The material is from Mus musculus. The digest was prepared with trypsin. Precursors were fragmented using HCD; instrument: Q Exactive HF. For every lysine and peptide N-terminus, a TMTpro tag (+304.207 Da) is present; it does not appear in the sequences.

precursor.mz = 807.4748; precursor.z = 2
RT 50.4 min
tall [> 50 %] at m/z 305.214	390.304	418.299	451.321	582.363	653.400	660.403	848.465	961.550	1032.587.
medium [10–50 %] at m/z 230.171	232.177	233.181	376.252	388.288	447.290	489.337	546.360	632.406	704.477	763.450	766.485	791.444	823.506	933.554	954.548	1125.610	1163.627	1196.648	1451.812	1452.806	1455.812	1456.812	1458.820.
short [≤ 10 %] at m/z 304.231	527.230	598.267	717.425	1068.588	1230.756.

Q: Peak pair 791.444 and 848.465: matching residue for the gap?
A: The step is 57.021; glycine (G) has residue mass 57.021 and matches it.

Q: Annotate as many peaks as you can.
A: y1 +K (451.321), y2 +M (582.363), y3 +A (653.400), y4 +L (766.485), y5 +G (823.506), y6 +M (954.548), y7 +N (1068.588), y8 +G (1125.610), y9 +A (1196.648), b1 +I (418.299), b2 +A (489.337), b3 +G (546.360), b4 +N (660.403), b5 +M (791.444), b6 +G (848.465), b7 +L (961.550), b8 +A (1032.587), b9 +M (1163.627), a1 (390.304), a4 (632.406), a5 (763.450), a7 (933.554), tag ion (305.214)

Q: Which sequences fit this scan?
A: IAGNMGLAMK
How sure: firm